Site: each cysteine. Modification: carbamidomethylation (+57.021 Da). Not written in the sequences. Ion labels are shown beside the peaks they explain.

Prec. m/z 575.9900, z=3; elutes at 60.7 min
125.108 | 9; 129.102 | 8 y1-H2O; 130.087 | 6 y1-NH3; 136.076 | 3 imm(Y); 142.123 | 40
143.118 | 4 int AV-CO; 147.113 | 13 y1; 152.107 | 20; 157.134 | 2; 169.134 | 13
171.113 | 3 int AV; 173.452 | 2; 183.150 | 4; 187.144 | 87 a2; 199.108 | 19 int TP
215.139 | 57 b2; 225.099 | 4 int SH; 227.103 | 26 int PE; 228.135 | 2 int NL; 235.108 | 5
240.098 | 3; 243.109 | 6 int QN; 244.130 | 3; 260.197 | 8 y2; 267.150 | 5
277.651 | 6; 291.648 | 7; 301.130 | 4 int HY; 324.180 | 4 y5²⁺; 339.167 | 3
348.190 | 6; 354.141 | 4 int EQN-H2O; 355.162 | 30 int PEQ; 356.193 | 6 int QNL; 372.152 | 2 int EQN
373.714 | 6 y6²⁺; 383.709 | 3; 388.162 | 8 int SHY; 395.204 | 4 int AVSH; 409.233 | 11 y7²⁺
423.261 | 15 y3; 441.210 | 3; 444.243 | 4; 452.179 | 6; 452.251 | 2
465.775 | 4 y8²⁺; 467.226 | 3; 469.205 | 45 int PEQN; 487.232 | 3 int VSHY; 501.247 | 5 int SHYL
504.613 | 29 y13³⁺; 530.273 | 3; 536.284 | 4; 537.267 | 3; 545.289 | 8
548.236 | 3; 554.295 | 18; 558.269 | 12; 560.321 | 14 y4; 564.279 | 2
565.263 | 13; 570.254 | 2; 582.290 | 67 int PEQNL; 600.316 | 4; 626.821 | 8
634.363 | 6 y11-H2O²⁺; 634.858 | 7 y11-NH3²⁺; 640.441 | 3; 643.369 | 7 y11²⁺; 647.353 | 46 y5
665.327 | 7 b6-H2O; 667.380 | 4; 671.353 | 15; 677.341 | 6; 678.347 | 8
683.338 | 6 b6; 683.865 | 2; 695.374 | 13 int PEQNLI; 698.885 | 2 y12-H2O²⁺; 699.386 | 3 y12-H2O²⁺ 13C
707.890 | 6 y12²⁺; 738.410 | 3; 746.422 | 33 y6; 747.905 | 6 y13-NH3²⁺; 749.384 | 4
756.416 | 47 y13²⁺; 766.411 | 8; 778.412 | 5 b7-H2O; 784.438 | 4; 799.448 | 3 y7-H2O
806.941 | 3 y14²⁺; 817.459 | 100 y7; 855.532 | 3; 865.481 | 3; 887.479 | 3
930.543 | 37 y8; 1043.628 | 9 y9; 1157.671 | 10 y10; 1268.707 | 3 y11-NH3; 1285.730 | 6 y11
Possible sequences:
1. LTPEQNLIAVSHYLK [99%]
Modified residues: none
Molecular formula: C79H128N20O23
Monoisotopic mass: 1724.9461 Da
Mass error: +1.2 ppm
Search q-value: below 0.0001
Observed mass: 1724.948 Da

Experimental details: Species listed for the study: Sulfurospirillum multivorans and Sulfurospirillum cavolei NBRC 109482. Recorded for this sample: material: cells; extract: crude extract, short SDS gel cleanup. Proteins were cut into peptides with trypsin. Acquisition details: instrument Orbitrap Fusion, fragmentation HCD.